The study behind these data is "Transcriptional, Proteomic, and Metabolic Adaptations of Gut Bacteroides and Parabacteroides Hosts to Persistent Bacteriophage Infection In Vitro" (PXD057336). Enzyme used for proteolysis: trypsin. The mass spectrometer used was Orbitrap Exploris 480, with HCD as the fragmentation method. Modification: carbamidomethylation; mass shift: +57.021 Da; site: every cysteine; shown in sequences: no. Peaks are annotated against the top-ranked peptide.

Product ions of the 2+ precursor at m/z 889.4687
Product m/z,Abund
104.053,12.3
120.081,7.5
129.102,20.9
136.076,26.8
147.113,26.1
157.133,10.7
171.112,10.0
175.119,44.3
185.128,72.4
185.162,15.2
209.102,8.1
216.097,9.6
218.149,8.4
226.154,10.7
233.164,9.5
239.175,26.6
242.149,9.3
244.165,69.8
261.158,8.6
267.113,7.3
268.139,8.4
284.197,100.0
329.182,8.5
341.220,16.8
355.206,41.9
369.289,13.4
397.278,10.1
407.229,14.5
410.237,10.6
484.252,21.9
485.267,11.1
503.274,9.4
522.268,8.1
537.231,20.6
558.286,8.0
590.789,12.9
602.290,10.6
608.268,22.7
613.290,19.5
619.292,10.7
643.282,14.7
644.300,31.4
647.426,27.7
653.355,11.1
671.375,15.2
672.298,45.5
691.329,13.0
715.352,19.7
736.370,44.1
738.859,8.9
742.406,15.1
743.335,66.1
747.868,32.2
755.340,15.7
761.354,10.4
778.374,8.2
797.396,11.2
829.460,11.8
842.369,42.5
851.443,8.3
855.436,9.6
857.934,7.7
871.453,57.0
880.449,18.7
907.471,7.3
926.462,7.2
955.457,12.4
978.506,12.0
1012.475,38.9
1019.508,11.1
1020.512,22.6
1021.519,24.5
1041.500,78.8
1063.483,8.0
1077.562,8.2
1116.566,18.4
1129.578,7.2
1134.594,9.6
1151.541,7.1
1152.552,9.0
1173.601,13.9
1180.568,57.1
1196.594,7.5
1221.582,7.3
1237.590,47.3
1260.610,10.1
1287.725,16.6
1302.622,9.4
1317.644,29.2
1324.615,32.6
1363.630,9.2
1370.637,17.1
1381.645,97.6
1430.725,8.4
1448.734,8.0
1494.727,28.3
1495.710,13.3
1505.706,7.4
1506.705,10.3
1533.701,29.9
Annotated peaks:
104.053: imm(M)
120.081: imm(F)
129.102: y1-H2O
147.113: y1
157.133: a2
185.128: b2
218.149: y2
242.149: int. AGL
284.197: b3
329.182: int. AGLS
341.220: int. AVIG
369.289: a4
397.278: b4
537.231: y5
590.789: y12^2
608.268: y6
619.292: y13^2
691.329: y15^2
738.859: y16-H2O^2
747.868: y16^2
755.340: y7
778.374: y8-CH4SO
797.396: y17^2
842.369: y8
880.449: prec-H2O^2
955.457: y9
1012.475: y10
1019.508: y11-CH4SO
1116.566: y12-CH4SO
1180.568: y12
1237.590: y13
1317.644: y15-CH4SO
1324.615: y14
1363.630: y15-H2O
1381.645: y15
1430.725: y16-CH4SO
1494.727: y16
Peptide: IAVIGSGPAGLSFAGDM(ox)AK, probability 90%
Mods: oxidation on M17
Formula: C78H128N20O25S
Precursor error: +8.3 ppm
Share of listed intensity explained: 44%
Bond coverage: 14 of 18
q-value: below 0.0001